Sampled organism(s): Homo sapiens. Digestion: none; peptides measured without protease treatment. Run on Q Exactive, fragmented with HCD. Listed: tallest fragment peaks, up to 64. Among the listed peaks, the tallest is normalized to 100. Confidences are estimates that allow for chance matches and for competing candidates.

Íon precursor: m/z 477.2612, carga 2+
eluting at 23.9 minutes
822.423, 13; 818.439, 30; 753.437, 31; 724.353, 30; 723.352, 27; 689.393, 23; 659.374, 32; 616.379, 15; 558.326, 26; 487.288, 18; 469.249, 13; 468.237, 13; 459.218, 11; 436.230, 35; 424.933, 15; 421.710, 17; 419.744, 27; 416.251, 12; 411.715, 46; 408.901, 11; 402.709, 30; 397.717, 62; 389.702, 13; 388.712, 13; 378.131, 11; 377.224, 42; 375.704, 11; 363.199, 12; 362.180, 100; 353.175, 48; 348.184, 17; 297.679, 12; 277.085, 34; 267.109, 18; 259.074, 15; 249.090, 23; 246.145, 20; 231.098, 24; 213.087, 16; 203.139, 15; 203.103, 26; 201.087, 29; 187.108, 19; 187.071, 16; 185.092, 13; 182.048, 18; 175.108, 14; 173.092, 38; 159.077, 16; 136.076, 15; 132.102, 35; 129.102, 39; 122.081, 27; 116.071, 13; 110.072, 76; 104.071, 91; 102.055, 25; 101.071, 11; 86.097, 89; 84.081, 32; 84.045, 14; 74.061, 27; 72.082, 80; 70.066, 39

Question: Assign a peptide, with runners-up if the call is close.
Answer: AEHRQTVL
ID confidence: 95%

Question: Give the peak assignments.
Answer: 362.18: b6 2+; 86.10: immonium L/I; 72.08: immonium V; 110.07: immonium H; 353.18: b6-H2O 2+; 411.72: b7 2+; 377.22: y6 2+; 173.09: a2; 132.10: y1; 753.44: y6; 402.71: b7-H2O 2+; 201.09: b2; 723.35: b6; 74.06: immonium T; 102.06: immonium E; 616.38: y5; 84.05: immonium E-H2O; 822.42: b7; 101.07: immonium Q

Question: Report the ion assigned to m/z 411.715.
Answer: The signal at m/z 411.715 corresponds to b7 2+, namely the first 7 residues (AEHRQTV), charge 2+.

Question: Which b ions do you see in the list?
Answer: b2, b6 and b7.

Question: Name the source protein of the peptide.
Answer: ATPase family AAA domain-containing protein 3A (ATAD3A, Q9NVI7), residues 216 to 223.

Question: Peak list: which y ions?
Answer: y1, y5 and y6.